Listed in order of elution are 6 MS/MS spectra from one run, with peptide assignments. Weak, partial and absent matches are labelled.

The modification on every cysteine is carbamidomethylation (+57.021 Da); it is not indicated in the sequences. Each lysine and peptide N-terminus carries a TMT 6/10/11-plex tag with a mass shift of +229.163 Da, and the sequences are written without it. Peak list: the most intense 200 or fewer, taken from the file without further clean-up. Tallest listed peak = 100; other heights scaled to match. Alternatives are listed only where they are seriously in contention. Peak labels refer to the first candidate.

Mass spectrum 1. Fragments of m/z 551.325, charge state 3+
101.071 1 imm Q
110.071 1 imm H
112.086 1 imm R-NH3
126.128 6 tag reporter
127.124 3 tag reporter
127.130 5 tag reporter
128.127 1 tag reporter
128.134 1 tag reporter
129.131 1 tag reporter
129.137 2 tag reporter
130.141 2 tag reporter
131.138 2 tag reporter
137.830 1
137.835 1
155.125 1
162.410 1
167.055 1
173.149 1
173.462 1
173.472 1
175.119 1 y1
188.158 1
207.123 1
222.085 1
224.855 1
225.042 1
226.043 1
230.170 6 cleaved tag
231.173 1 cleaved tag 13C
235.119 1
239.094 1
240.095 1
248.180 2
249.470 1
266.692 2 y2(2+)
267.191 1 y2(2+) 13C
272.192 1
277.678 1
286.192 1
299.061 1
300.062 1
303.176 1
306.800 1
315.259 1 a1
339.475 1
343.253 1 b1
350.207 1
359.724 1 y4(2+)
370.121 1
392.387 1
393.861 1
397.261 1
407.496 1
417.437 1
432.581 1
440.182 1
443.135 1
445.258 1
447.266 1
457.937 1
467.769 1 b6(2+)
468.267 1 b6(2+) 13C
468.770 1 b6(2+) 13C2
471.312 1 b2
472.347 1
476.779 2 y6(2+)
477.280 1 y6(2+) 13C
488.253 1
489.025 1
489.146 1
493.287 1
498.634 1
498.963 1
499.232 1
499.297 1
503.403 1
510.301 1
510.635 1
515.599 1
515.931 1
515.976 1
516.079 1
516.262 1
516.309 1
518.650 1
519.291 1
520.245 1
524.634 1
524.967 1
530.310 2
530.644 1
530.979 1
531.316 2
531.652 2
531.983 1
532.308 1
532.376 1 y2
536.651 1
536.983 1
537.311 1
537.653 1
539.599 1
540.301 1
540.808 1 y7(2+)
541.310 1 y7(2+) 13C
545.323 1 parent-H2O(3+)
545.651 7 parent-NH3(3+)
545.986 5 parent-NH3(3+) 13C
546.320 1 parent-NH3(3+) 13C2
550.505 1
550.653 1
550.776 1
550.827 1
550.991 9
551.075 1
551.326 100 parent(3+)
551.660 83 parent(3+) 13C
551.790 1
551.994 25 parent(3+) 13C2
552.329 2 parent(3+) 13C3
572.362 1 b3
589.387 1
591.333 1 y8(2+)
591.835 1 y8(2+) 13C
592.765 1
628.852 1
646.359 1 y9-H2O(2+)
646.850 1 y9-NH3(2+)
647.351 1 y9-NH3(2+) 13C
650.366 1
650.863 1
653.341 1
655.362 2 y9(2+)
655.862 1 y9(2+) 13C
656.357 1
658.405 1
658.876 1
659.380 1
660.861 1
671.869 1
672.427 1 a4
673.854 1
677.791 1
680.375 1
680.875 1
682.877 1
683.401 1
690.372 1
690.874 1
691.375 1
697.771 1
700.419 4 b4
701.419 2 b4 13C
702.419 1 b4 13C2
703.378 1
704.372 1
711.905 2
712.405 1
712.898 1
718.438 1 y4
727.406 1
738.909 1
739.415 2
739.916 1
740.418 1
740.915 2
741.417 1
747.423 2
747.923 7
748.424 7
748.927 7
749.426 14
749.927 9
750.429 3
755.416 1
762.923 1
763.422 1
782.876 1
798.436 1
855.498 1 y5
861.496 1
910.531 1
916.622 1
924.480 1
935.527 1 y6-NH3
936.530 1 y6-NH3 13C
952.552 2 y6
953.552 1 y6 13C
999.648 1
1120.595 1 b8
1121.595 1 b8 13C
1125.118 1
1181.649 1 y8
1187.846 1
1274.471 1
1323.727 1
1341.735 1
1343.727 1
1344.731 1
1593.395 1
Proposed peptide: LQTQPHGEKR
ID confidence: 0.99
Theoretical neutral mass: 1650.9571 Da; Explained intensity: 70%; Protein's organism: Chaetomium thermophilum

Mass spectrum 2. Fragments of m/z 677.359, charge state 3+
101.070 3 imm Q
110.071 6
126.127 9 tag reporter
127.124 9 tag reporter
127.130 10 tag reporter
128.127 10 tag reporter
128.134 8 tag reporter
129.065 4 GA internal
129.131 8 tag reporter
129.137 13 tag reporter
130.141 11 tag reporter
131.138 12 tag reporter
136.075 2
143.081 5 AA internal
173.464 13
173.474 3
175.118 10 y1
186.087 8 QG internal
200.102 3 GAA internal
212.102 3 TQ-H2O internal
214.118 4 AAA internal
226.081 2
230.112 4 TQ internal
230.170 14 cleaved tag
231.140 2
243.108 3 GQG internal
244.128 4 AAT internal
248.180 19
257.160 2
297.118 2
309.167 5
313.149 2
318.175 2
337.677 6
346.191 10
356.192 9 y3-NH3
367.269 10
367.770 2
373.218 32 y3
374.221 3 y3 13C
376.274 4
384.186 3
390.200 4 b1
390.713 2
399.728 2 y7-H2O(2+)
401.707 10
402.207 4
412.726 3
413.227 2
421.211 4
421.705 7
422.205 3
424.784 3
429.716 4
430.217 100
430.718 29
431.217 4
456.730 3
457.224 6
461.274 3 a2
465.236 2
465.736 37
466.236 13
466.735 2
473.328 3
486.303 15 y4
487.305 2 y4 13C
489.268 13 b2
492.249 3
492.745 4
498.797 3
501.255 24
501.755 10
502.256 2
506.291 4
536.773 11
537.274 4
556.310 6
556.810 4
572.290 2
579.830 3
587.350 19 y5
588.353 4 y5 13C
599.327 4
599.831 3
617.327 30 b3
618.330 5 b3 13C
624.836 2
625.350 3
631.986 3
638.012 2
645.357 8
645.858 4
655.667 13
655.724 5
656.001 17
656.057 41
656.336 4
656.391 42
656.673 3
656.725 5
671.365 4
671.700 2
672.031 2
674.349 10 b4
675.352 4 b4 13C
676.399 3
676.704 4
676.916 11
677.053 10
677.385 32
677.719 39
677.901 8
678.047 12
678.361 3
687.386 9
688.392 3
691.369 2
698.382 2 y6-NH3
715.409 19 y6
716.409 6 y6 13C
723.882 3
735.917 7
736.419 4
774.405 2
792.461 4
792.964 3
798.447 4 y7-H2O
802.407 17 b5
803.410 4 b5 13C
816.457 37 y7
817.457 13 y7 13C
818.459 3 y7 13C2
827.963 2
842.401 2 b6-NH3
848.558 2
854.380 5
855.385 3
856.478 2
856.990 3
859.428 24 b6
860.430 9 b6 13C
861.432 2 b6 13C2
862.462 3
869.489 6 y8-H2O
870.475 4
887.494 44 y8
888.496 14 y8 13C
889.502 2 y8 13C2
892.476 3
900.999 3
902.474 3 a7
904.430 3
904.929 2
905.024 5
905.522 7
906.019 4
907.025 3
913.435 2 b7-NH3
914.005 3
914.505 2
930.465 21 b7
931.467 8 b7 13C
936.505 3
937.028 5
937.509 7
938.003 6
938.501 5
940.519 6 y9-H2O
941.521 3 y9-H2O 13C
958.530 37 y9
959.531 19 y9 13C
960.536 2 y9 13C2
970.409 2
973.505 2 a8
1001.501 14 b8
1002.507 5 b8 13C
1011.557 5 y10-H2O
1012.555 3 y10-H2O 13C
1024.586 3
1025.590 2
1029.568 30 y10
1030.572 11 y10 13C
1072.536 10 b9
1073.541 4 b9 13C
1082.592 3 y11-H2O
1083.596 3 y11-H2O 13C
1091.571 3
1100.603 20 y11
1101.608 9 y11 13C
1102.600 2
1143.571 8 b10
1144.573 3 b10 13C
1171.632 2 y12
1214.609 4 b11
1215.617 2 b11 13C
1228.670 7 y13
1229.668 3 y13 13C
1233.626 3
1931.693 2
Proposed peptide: CVQGQGAAAAATQTLPTR
ID confidence: 0.99
Theoretical neutral mass: 2029.0578 Da; Explained intensity: 47%; Protein's organism: Chaetomium thermophilum

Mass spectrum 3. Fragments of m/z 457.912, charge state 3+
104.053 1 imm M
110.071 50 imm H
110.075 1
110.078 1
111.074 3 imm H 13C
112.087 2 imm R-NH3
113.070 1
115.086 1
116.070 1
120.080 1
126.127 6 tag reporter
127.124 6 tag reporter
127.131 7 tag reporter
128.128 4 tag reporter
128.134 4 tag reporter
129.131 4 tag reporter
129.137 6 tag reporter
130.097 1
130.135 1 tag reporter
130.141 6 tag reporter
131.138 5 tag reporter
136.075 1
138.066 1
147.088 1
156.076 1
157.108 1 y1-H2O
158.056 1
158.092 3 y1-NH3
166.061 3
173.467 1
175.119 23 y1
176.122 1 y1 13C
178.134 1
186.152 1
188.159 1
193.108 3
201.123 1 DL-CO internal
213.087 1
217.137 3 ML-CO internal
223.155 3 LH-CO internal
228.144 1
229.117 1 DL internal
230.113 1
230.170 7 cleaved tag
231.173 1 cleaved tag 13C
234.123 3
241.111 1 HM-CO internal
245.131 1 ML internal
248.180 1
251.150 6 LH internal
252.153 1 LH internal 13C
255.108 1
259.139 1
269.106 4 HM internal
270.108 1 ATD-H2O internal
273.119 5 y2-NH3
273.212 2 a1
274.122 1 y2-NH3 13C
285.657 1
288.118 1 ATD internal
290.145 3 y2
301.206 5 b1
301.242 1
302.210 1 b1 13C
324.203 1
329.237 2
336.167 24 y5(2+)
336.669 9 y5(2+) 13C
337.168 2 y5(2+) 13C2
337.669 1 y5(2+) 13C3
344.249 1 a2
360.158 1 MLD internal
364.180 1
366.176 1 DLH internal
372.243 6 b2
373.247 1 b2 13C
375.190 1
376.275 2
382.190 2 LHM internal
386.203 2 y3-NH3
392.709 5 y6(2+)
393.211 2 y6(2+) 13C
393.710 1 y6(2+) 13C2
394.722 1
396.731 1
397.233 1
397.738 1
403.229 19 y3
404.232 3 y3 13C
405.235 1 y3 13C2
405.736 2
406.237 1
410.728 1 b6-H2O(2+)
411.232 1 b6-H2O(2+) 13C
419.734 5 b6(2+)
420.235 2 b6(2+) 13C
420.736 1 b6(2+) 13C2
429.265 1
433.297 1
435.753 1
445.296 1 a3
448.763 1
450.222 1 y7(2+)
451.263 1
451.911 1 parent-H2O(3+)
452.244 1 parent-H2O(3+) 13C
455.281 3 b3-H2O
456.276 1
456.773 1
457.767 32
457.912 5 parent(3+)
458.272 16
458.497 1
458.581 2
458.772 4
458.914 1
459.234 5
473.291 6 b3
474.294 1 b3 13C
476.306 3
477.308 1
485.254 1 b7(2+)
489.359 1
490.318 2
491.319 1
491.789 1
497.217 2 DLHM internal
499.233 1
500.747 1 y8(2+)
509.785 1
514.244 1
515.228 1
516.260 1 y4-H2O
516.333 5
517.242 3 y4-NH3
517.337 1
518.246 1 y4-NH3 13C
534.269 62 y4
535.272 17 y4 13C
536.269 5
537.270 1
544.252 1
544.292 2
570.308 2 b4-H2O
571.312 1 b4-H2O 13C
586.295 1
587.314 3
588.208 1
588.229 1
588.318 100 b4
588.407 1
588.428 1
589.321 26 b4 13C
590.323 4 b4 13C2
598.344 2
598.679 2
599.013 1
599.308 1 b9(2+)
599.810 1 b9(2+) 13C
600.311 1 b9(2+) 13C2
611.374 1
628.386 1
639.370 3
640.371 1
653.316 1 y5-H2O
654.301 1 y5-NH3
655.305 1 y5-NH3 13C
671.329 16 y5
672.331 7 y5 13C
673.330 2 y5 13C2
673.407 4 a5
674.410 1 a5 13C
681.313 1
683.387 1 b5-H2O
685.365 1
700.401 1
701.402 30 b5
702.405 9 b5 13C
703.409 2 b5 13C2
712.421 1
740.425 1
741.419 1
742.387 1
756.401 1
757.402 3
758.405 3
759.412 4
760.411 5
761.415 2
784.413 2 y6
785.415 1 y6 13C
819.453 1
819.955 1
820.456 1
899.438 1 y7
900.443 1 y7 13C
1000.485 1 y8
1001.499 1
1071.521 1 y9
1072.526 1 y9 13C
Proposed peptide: AATDLHMLDR
ID confidence: 0.99
Theoretical neutral mass: 1370.7179 Da; Explained intensity: 77%; Protein's organism: Chaetomium thermophilum

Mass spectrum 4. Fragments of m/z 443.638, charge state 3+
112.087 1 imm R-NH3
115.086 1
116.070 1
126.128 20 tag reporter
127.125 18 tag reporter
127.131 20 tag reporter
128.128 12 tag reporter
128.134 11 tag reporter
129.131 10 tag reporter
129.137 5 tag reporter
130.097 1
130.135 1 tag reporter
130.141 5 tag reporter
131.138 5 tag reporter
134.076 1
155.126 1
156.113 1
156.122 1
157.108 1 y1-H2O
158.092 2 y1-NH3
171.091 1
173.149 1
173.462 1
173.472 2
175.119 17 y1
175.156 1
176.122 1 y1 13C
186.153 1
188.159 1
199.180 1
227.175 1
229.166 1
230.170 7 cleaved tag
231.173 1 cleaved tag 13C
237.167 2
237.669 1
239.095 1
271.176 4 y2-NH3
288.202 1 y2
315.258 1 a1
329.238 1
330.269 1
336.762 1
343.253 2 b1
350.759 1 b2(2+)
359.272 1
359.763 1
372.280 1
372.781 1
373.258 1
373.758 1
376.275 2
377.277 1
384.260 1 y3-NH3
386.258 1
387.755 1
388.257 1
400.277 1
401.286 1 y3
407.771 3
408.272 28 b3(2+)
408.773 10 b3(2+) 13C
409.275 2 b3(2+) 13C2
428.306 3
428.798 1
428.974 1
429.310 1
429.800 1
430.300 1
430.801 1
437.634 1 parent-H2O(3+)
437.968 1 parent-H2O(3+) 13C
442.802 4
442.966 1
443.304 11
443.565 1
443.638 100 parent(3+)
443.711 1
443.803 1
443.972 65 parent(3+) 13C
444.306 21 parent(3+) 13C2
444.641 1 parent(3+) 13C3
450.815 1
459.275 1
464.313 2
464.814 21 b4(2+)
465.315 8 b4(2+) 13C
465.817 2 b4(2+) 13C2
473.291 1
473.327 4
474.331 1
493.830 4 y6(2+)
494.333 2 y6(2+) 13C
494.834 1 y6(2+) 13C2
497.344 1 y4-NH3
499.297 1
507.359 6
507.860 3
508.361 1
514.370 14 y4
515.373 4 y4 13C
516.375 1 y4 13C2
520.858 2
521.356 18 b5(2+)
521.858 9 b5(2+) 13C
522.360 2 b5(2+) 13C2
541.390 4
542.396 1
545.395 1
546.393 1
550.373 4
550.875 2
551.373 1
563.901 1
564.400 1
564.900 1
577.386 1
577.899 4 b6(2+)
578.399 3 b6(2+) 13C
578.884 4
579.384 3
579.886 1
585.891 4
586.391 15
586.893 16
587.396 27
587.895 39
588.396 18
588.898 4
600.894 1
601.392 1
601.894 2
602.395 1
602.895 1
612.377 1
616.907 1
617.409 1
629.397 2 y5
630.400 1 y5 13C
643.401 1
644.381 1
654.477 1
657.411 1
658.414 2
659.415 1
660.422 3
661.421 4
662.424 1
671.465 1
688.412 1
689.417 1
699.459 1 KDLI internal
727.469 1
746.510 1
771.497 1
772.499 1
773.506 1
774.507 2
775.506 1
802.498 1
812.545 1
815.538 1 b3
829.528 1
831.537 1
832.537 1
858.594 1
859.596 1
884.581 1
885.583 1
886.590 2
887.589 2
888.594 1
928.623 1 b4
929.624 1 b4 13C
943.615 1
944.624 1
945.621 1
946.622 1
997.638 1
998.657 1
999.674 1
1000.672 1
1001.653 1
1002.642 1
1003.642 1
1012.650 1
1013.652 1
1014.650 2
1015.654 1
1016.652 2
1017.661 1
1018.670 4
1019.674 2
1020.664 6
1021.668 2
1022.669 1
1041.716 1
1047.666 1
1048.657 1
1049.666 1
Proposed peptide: IKDLIIR
ID confidence: 0.50
Close rivals: LKDLLLR, probability 0.50

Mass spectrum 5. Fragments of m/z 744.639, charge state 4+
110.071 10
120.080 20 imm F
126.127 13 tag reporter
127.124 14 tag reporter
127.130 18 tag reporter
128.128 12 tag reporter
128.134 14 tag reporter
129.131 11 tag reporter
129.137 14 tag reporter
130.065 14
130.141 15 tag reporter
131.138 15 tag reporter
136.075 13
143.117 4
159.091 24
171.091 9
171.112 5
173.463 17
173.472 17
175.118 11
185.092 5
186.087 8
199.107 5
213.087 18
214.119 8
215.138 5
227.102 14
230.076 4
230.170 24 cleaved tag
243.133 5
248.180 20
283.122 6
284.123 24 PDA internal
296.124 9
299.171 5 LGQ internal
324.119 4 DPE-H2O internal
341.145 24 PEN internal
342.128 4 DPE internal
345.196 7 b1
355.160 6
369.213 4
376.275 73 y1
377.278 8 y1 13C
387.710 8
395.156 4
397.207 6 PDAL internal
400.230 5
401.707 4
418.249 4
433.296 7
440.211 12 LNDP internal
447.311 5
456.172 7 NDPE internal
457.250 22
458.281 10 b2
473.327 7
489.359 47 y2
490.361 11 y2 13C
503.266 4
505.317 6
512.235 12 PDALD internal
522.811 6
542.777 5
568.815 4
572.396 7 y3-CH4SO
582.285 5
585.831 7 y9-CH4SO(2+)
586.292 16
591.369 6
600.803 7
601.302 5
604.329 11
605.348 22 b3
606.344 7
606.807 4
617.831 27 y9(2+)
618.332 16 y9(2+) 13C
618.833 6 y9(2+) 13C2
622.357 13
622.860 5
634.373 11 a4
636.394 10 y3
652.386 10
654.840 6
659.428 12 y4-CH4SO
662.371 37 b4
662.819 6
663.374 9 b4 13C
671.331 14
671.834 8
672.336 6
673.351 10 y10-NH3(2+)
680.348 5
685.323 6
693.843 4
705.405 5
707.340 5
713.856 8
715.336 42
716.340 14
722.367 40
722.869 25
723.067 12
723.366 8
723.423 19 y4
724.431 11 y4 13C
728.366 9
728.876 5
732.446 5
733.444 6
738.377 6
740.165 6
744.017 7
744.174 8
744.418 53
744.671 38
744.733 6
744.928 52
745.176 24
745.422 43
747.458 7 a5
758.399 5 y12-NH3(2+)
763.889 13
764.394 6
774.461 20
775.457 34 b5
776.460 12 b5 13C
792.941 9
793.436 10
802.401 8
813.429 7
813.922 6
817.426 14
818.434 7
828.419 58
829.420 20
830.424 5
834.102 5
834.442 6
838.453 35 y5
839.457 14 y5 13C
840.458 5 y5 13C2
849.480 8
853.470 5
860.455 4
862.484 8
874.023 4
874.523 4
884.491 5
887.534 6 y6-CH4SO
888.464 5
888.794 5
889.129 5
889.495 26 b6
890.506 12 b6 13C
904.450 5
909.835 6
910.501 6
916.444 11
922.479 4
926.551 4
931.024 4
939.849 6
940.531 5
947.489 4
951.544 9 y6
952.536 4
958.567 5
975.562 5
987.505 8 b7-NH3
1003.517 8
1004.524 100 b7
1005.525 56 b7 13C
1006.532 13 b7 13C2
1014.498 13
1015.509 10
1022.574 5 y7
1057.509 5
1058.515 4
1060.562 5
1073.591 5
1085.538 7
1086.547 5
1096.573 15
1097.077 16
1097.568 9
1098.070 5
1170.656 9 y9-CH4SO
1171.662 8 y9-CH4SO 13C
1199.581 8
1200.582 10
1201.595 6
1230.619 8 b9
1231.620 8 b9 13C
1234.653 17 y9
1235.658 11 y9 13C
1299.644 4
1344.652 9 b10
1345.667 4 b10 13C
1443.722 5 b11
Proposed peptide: DIFGLNDPENVLGQPDALDSM[Oxidation]LK
ID confidence: 0.99
Theoretical neutral mass: 2974.5363 Da; Explained intensity: 44%; Protein's organism: Chaetomium thermophilum

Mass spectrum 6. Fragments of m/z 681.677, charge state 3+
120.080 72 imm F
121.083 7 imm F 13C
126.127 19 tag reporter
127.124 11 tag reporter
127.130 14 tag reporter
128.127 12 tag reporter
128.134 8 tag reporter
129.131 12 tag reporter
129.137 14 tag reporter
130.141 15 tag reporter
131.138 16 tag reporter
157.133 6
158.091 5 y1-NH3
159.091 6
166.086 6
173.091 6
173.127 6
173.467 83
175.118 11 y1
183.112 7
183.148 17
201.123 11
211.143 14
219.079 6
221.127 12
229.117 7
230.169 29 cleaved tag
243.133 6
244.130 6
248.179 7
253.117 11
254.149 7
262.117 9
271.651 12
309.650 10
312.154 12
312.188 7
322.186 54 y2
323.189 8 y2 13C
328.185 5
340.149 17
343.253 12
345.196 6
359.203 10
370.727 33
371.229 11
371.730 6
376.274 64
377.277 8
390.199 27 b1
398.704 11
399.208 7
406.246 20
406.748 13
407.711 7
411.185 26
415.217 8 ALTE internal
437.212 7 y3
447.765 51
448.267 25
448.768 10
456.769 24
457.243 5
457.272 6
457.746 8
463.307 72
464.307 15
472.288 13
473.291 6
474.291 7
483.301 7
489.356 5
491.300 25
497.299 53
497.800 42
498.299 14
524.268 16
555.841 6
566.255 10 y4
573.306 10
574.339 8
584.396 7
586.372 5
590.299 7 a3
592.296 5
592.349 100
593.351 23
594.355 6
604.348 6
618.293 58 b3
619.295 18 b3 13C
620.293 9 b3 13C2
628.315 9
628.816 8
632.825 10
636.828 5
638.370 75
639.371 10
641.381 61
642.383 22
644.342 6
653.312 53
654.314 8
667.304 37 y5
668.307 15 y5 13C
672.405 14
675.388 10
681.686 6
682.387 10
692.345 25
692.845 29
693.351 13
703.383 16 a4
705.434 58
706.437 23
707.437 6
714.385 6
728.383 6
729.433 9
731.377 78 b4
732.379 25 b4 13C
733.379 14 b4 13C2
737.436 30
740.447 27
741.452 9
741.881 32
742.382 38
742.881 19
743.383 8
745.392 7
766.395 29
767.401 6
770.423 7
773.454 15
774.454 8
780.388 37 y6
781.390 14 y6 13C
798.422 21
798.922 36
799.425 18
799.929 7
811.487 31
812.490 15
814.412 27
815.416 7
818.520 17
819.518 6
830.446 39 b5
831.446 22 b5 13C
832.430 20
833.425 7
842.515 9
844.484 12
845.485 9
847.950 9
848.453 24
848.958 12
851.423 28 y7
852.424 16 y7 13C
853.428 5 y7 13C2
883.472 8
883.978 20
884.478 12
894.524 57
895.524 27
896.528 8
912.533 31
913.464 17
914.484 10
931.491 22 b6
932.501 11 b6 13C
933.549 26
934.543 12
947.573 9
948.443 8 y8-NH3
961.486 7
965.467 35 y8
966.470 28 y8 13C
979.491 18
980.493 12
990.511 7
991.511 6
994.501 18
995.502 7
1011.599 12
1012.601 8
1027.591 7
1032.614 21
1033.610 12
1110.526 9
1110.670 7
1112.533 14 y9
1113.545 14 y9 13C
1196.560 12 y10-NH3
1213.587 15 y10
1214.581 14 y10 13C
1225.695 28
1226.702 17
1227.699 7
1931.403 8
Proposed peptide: CPMIVTFNALTEDFR
ID confidence: 0.99
Theoretical neutral mass: 2042.0168 Da; Explained intensity: 27%; Protein's organism: Chaetomium thermophilum
Probable second peptide in the scan: IPSNVATVVDLLESK (3+), giving 376.274 (y1) | 463.307 (y2) | 592.349 (y3) | 641.381 (b4) | 705.434 (y4) | 740.447 (b5) | 811.487 (b6) | 818.520 (y5) | 912.533 (b7) | 933.549 (y6) | 1011.599 (b8) | 1032.614 (y7) | 1110.670 (b9) | 1225.695 (b10)

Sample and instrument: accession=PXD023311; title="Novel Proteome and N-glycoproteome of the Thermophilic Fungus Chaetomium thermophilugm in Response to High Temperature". The material is from Thermochaetoides thermophila. Experimental condition: strain: CGMCC 3.17990; material: mycelium; medium: CCM medium; time: 3 days growth; temperature: 30, 50 and 55 °C mixed in one TMT set; fraction: 13. Protein cleavage by trypsin. The instrument in this experiment was Q Exactive Plus; ions were fragmented by HCD.